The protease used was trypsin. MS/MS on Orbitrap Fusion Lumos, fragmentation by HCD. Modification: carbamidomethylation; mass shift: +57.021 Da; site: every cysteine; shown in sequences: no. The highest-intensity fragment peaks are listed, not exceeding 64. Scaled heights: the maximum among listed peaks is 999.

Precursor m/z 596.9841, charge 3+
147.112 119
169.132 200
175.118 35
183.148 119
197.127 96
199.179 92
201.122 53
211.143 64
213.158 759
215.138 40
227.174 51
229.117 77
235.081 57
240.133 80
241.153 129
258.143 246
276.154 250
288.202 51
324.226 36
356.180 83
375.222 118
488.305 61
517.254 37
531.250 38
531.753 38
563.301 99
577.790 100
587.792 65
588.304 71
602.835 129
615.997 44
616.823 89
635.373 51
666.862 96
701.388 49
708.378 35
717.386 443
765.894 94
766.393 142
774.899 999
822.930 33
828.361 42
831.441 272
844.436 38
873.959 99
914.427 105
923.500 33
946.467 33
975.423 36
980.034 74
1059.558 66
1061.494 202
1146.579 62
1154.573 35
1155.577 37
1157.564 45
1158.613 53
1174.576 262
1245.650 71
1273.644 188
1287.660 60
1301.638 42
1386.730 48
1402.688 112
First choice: [Delta:H(2)C(2)]-TLDTQGLRNEFLVEK (confidence 0.75)
Observed mass: 1787.930 Da
Peaks accounted for:
147.112  y1
201.122  internal LD-28
213.158  a2
229.117  internal LD
241.153  b2
258.143  y2-18
276.154  y2
356.180  b3
375.222  y3
488.305  y4
577.790  b10^2
602.835  y10^2
635.373  y5
666.862  y11^2
708.378  y12-18^2
717.386  y12^2
765.894  y13-18^2
766.393  y13-17^2
774.899  y13^2
822.930  y14-17^2
831.441  y14^2
1154.573  b10
1155.577  b10 M+1
1273.644  a11
1301.638  b11